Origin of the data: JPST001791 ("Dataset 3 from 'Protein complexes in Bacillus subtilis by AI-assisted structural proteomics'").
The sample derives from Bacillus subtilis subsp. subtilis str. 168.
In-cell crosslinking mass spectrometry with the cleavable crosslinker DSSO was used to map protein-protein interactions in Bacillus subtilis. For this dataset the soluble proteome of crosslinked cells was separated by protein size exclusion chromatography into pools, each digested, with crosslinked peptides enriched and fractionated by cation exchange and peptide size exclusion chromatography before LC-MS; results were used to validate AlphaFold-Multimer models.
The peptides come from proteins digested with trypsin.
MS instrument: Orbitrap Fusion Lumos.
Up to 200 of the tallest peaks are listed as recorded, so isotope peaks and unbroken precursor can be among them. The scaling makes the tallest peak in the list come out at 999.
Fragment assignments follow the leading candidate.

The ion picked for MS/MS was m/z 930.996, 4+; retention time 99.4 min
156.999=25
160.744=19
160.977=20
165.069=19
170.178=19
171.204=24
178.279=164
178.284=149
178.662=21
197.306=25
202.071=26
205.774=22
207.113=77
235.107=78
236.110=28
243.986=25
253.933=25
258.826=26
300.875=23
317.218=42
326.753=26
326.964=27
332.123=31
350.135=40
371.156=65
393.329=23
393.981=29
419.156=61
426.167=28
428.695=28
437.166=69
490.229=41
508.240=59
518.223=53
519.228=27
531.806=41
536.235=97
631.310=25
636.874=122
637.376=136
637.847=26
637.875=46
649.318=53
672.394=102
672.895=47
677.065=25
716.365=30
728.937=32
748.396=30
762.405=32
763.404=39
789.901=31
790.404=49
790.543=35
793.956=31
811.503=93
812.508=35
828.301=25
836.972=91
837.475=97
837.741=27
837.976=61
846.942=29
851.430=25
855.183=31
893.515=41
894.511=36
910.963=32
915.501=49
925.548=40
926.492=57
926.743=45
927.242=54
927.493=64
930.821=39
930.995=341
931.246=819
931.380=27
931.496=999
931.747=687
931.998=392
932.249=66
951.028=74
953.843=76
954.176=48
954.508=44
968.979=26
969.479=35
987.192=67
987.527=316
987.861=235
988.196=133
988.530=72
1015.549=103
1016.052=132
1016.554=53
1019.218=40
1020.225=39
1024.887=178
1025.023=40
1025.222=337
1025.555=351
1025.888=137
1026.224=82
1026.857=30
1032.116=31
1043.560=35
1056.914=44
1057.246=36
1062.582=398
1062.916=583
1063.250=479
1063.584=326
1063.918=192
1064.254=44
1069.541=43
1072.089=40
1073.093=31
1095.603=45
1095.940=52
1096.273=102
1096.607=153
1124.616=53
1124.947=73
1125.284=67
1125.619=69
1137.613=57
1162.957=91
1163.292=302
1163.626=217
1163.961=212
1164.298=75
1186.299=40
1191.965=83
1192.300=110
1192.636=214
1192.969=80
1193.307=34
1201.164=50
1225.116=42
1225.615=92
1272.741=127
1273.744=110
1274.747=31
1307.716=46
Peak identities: 317.218 y3 +GIK; 811.503 y8; 925.548 y9 +N; 531.806 y10(2+) +H; 1272.741 y12 +PL; 636.874 y12(2+); 672.394 y13(2+) +A; 728.937 y14(2+) +L; 836.972 y16(2+) +SE; 893.515 y17(2+) +I; 951.028 y18(2+) +D; 1015.549 y19(2+) +E; 1072.089 y20(2+) +I; 1307.716 y24(2+); 987.192 y27(3+) +TDE; 1024.887 y28(3+) +L; 1062.582 y29(3+) +L; 1095.603 y30(3+) +V; 1124.616 y31(3+) +S; 1162.957 y32(3+) +D; 1191.965 y33(3+) +S; 235.107 b2 +FS; 350.135 b3 +D; 437.166 b4 +S; 536.235 b5 +V; 649.318 b6 +L; 762.405 b7 +L; 789.901 b14(2+); 910.963 b16(2+) +IE; 1025.023 b18(2+) +DI; 1225.116 b22(2+); 1026.857 b28(3+); 332.123 b3-H2O; 419.156 b4-H2O; 518.223 b5-H2O; 631.310 b6-H2O; 207.113 a2; 508.240 a5; 926.492 p-H2O(4+); 926.743 p-NH3(4+); 930.995 p(4+); 236.110 b2 13C; 519.228 b5-H2O 13C; 637.376 y12(2+) 13C; 637.875 y12(2+) 13C2; 672.895 y13(2+) 13C; 790.404 b14(2+) 13C; 812.508 y8 13C; 837.475 y16(2+) 13C; 837.976 y16(2+) 13C2; 931.246 p(4+) 13C; 931.496 p(4+) 13C2; 931.747 p(4+) 13C3; 1016.052 y19(2+) 13C; 1016.554 y19(2+) 13C2; 1025.222 y28(3+) 13C; 1025.555 y28(3+) 13C2; 1025.888 y28(3+) 13C3; 1062.916 y29(3+) 13C; 1063.250 y29(3+) 13C2; 1063.584 y29(3+) 13C3; 1095.940 y30(3+) 13C; 1096.273 y30(3+) 13C2; 1096.607 y30(3+) 13C3; 1124.947 y31(3+) 13C; 1125.284 y31(3+) 13C2; 1125.619 y31(3+) 13C3; 1163.292 y32(3+) 13C; 1163.626 y32(3+) 13C2; 1163.961 y32(3+) 13C3; 1192.300 y33(3+) 13C; 1192.636 y33(3+) 13C2; 1192.969 y33(3+) 13C3; 1225.615 b22(2+) 13C; 1273.744 y12 13C; 1274.747 y12 13C2
Proposed sequence: FSDSVLLTDETIKEIEDISELAPLHNPANIVGIK (99%)
Modified residues: none; Molecular formula: C166H270N40O56; Theoretical neutral mass: 3719.9509 Da; Matched intensity: 73%; From protein: Acetate kinase (ackA, P37877); Observed mass: 3719.955 Da; Stretches of unproven order: T8-E10, T11-E14, S19-E20, P23-L24, P27-A28, N29-V31, G32-K34